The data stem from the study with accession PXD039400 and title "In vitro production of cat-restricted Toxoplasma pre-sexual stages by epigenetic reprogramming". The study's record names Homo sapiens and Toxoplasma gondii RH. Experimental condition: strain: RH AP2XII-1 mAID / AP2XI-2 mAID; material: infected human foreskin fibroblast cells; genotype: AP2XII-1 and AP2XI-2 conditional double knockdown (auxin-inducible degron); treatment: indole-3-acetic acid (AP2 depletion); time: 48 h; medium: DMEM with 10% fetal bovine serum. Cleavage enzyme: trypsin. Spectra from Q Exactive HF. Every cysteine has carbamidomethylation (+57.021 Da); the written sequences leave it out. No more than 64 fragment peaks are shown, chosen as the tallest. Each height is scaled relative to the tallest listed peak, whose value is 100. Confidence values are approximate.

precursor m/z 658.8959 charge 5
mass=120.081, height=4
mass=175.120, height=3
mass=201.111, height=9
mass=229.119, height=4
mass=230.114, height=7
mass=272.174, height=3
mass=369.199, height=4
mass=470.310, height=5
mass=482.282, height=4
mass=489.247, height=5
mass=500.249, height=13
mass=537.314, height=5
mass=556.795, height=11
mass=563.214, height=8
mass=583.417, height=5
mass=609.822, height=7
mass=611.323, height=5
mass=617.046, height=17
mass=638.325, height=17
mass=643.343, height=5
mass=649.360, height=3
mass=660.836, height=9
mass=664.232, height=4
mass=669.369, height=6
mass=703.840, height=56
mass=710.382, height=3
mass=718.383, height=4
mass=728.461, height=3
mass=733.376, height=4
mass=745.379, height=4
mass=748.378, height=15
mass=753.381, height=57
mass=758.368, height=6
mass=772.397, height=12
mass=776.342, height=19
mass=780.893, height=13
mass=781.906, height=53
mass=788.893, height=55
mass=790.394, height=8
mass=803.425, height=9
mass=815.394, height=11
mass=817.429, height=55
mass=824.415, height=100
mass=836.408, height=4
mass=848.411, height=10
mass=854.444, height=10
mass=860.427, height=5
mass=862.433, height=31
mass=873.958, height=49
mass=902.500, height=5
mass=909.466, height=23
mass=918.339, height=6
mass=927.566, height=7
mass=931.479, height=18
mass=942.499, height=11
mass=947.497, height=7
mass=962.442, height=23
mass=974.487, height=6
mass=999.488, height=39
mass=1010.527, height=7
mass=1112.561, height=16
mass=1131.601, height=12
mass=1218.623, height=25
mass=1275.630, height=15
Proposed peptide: TQM[+15.9949]AMM[+15.9949]EMGTEAEAVAAVMYLHNHELHGR, probability 0.20; or TQM[+15.9949]AM[+15.9949]MEMGTEAEAVAAVMYLHNHELHGR, probability 0.20; or TQM[+15.9949]AMMEM[+15.9949]GTEAEAVAAVMYLHNHELHGR, probability 0.20; or TQMAM[+15.9949]M[+15.9949]EMGTEAEAVAAVMYLHNHELHGR, probability 0.15
Positional isomers that this scan does not fully resolve.
What each peak is for the leading candidate: 824.415 is y14^2, 753.381 is y12^2, 703.840 is y11^2, 788.893 is y13^2, 873.958 is y15^2, 999.488 is y8, 862.433 is y7, 909.466 is y16^2, 638.325 is y10^2, 1112.561 is y9, 1275.630 is y10, 748.378 is y6, 500.249 is y8^2, 556.795 is y9^2, 815.394 is y14-18^2, 230.114 is b2, 611.323 is y5, 482.282 is y4, 369.199 is y3, 175.120 is y1